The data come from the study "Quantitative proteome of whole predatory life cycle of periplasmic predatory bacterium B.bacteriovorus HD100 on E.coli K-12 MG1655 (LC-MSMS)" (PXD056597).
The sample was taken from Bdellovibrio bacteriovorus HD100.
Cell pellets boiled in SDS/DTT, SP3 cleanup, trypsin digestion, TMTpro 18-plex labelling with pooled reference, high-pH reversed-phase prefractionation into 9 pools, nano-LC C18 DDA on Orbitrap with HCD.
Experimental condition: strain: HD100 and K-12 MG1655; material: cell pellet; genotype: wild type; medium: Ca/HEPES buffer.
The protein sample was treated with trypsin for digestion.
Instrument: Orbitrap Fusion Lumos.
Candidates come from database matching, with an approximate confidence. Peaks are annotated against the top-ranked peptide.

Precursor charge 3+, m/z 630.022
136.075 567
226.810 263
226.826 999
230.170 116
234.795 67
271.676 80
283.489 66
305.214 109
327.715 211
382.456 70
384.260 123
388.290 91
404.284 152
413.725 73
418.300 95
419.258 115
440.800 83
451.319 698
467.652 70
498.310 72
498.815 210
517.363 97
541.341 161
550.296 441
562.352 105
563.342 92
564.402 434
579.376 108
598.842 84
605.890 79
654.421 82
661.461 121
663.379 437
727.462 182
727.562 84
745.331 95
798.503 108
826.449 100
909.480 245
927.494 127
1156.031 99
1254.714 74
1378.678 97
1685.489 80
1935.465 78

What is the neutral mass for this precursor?
Multiplying (m/z − 1.00728) by 3 gives a neutral mass of 1887.044 Da.

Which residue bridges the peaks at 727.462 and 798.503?
Peak-to-peak difference 71.041; matches alanine (A), residue mass 71.037.

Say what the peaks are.
  451.319 y1+ +K[+304.2071]
  564.402 y2+ +L
  727.462 y3+ +Y
  798.503 y4+ +A
  419.258 b1+ +[+304.2071]-N
  550.296 b2+ +M
  663.379 b3+ +I
  826.449 b4+ +Y
  927.494 b5+ +T
  909.480 b5-H2O+
  136.075 imm(Y)
  305.214 intact tag

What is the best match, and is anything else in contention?
[+304.2071]-NMIYTYAYLK[+304.2071], confident, 99%

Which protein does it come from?
Transglycosylase SLT domain-containing protein (Bd3073, Q6MIS5), residues 314 to 323.

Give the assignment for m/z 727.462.
The peak at m/z 727.462 belongs to y3+, i.e. the last 3 residues (YLK), charge 1+.

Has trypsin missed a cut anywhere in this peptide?
Zero missed sites.